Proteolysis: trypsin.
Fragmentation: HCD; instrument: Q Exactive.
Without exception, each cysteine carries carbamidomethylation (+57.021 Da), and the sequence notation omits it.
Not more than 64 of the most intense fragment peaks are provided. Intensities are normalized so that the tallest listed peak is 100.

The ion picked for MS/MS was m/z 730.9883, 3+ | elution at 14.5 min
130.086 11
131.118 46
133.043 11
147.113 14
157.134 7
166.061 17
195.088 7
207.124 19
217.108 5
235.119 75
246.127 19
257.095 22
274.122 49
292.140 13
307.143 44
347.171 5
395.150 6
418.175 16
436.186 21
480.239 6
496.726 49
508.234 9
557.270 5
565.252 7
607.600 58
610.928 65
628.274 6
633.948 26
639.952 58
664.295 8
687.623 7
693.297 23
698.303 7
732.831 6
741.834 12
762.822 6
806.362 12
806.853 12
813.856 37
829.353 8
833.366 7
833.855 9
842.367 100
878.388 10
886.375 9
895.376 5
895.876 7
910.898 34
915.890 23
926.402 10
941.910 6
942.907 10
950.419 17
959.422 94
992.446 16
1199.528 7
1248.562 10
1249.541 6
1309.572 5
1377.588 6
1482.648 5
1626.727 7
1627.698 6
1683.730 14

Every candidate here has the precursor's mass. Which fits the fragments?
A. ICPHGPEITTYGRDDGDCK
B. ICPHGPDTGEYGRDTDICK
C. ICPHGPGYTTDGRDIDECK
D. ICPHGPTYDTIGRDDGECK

Answer: C
Matched b and y ions by option: 12 for A, 14 for B, 18 for C and 15 for D.

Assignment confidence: firm, 99%
Fragment ions:
y1 147.11
y2 307.14
y3 436.19
y5 664.30
y8 992.45
y8++ 496.73
y11 1309.57
y14++ 813.86
y15 1683.73
y15++ 842.37
y16++ 910.90
y16+++ 607.60
y17++ 959.42
y17+++ 639.95
y18+++ 693.30
b2 274.12
b4 508.23
b5 565.25
b11 1199.53
b16++ 878.39
b17++ 942.91
y1-NH3 130.09
y3-H2O 418.18
y15-H2O++ 833.37
y15-NH3++ 833.86
y17-H2O++ 950.42
b13-NH3++ 698.30
a2 246.13
a4 480.24
internal HG 195.09
internal PH-CO 207.12
internal PH 235.12
internal PHG 292.14
internal CPH 395.15
immonium C(cam) 133.04